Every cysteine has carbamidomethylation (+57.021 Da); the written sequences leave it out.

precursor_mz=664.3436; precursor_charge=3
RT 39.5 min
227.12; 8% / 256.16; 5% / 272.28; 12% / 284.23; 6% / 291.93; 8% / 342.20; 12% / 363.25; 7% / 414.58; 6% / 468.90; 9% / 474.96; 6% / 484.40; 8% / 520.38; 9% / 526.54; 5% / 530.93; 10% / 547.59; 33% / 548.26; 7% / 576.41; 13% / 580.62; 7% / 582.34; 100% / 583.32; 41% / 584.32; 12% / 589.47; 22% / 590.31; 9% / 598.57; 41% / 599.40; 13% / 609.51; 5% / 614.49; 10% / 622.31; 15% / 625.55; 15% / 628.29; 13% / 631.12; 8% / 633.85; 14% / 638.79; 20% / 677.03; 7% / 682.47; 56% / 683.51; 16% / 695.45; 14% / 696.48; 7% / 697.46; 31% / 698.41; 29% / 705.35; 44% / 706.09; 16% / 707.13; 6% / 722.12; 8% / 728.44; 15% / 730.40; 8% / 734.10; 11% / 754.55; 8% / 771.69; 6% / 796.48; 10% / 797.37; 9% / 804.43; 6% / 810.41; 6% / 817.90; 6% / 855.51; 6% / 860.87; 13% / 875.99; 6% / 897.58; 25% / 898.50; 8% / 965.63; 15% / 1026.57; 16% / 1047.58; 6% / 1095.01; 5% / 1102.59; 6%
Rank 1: no confident match

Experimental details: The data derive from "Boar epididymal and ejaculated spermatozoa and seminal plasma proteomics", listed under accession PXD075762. Sampled organism(s): Sus scrofa domesticus. Experimental condition: strain: Pietrain; material: ejaculated spermatozoa; health: mature fertile; fraction: gel band 19; extract: SDS extraction, SDS-PAGE in-gel tryptic digest. The digestion used trypsin. The spectra come from LTQ Orbitrap Velos, and fragmentation was by CID. Fragment tolerance: 0.5 m/z.